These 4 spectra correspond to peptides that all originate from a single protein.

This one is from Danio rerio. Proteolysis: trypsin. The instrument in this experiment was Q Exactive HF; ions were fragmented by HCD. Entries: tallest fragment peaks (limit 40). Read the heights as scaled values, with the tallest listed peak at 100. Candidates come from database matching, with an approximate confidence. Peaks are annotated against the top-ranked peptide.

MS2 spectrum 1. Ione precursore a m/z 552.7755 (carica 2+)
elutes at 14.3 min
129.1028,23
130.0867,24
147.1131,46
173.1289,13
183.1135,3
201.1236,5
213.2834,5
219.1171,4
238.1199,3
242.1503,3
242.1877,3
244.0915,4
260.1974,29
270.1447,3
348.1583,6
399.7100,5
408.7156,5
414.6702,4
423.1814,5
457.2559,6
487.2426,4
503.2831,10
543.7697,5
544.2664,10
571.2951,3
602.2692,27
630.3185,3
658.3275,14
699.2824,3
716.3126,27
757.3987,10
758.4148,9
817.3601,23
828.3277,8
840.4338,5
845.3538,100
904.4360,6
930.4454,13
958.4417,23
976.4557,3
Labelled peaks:
* 147.11 = y1 +K
* 260.20 = y2 +I
* 503.28 = y4 +NE
* 487.24 = b4
* 602.27 = b5 +D
* 716.31 = b6 +N
* 845.35 = b7 +E
* 423.18 = b7 2+
* 958.44 = b8 +I
* 129.10 = y1-H2O
* 130.09 = y1-NH3
* 242.19 = y2-H2O
* 699.28 = b6-NH3
* 828.33 = b7-NH3
* 414.67 = b7-NH3 2+
* 817.36 = a7
* 930.45 = a8
* 543.77 = precursor-H2O 2+
* 544.27 = precursor-NH3 2+
* 244.09 = int NE
Assignment: RGWSDNEIK 99%

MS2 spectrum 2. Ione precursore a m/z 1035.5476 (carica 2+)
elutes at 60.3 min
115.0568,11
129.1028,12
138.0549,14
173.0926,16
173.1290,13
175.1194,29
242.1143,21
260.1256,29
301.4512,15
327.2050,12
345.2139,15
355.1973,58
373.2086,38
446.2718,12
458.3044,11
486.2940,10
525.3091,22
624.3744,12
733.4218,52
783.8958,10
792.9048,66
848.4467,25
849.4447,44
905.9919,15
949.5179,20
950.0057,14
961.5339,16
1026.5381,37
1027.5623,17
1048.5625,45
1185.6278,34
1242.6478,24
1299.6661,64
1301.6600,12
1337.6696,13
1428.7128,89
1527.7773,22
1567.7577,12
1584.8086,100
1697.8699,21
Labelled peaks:
* 175.12 = y1 +R
* 446.27 = y4 +GTL
* 733.42 = y7 +SSL
* 848.45 = y8 +D
* 961.53 = y9 +I
* 1048.56 = y10 +S
* 1185.63 = y11 +H
* 1242.65 = y12 +G
* 1299.67 = y13 +G
* 1428.71 = y14 +E
* 1527.78 = y15 +V
* 1584.81 = y16 +G
* 792.90 = y16 2+
* 1697.87 = y17 +I
* 849.44 = y17 2+
* 905.99 = y18 2+ +L
* 173.09 = b2 +TA
* 260.13 = b3 +S
* 373.21 = b4 +L
* 486.29 = b5 +I
* 1337.67 = b14
* 1567.76 = y16-NH3
* 783.90 = y16-H2O 2+
* 242.11 = b3-H2O
* 355.20 = b4-H2O
* 525.31 = b6-H2O
* 624.37 = b7-H2O
* 345.21 = a4
* 1026.54 = precursor-H2O 2+
Assignment: TASLIGVEGGHSIDSSLGTLR 99%

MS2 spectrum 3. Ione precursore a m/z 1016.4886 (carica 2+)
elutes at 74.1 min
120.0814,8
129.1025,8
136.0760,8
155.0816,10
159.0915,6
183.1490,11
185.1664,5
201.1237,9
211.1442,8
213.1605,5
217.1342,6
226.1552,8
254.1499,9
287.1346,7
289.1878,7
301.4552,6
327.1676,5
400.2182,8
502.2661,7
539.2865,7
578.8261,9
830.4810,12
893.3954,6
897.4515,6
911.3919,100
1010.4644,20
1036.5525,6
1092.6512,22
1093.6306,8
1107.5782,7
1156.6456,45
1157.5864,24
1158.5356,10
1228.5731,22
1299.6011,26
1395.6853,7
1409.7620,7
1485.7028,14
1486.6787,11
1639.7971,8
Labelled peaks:
* 539.29 = y4
* 911.39 = y7 +PC[+57.0215]D
* 1010.46 = y8 +V
* 1228.57 = y10 +AF
* 1299.60 = y11 +A
* 1485.70 = y12 +W
* 201.12 = b2 +LS
* 400.22 = b4 +AQ
* 129.10 = y1-H2O
* 893.40 = y7-H2O
* 254.15 = b3-H2O
* 287.13 = int SAQ
* 120.08 = F immonium
* 136.08 = Y immonium
* 159.09 = W immonium
Assignment: LSAQFWAAFVPC[+57.0215]DTQYK 99%

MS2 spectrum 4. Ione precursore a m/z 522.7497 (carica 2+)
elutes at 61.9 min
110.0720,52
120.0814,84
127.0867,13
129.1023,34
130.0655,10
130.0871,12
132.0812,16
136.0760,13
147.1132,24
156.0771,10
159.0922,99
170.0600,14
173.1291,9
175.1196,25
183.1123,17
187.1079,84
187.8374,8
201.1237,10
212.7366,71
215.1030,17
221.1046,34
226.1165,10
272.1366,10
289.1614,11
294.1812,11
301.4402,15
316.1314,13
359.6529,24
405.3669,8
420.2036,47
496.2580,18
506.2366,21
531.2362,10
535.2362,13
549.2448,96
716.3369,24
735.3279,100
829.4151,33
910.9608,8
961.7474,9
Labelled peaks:
* 175.12 = y1 +R
* 289.16 = y2 +N
* 420.20 = y3 +M
* 549.24 = y4 +E
* 735.33 = y5 +W
* 496.26 = b4
* 272.14 = y2-NH3
* 531.24 = y4-H2O
* 359.65 = y5-NH3 2+
* 183.11 = a2
* 316.13 = int WE
* 159.09 = W immonium
Assignment: [-17.0265]-QVVWEMNR 99%

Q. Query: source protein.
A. Dipeptidase (dpep1, F1QFU9).

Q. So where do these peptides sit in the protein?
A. LSAQFWAAFVPCDTQYK (79-95), TASLIGVEGGHSIDSSLGTLR (137-157), QVVWEMNR (201-208), RGWSDNEIK (334-342).

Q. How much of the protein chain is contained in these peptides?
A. The covered part amounts to 55 of 414 residues (13%).